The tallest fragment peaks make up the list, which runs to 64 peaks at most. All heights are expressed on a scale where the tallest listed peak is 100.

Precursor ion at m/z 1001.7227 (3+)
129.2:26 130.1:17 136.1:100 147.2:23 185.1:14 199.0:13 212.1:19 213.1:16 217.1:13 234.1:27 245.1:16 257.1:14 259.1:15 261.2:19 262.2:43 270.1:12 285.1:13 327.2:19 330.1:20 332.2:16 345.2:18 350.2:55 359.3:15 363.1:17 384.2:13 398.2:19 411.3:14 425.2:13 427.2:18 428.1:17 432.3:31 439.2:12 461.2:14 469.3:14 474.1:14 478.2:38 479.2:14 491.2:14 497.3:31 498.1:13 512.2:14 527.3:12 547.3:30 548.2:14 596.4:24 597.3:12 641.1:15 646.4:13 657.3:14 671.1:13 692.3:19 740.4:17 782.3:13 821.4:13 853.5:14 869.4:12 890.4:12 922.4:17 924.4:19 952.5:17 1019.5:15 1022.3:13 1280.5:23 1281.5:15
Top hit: GAES(ph)AES(ph)ADAAIM(ox)NNDPNFTETIDESK, 0.98
Chemical formula: C115H181N31O57P2S; Calculated monoisotopic mass: 3002.1414 Da; Matched intensity: 32%; Backbone bonds with an ion: 10 of 26; Neutral mass: 3002.146 Da; Stretches of unproven order: G1-S4, A5-A8, D9-D16, P17-F19, T22-I23
Fragment annotation:
* 478.2 = y4
* 432.3 = b8++
* 234.1 = y2
* 129.2 = b2 or y1-H2O
* 1280.5 = y11
* 147.2 = y1
* 327.2 = b4-H3PO4
* 398.2 = b5-H3PO4
* 692.3 = y6
* 345.2 = y3-H2O
* 922.4 = y8
* 363.1 = y3
* 1281.5 = y11 13C
* 853.5 = b16-H2O++
* 461.2 = y4-NH3
* 479.2 = y4 13C
* 411.3 = y7++
* 217.1 = y2-NH3
* 425.2 = b4
* 821.4 = y7
* 1022.3 = b11-H3PO4

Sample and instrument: Sampled organism(s): Mus musculus. Instrument: Orbitrap Fusion Lumos. Fragment m/z values are accurate only to about 0.5.